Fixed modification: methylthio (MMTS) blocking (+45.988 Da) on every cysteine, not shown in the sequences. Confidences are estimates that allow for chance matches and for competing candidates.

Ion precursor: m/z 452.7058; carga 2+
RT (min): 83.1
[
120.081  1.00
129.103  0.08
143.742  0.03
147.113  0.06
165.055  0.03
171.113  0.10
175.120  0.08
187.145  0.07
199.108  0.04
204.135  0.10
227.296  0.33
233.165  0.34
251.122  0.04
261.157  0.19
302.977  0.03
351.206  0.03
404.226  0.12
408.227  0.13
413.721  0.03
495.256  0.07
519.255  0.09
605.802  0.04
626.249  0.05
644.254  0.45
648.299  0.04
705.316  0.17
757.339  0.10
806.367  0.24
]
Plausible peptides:
  FLCSFGGK (99%)
Modified residues: only the fixed ones
Mass error: -1.4 ppm
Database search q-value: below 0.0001
Precursor neutral mass: 903.397 Da
Fragment annotation: y1 = 147.113, y2 = 204.135, y4 = 408.227, y5 = 495.256, y7 = 757.339, b2 = 261.157, b5 = 644.254, y1-H2O = 129.103, b5-H2O = 626.249, a2 = 233.165, imm. F = 120.081

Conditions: Origin (species): Arabidopsis thaliana. Experimental condition: strain: Col-0; material: seedlings, 7-day-old; extract: streptavidin pull-down of biotinylated proteins, on-bead trypsin digest. Protease used: trypsin. Spectra from Orbitrap Exploris 480, fragmentation method HCD.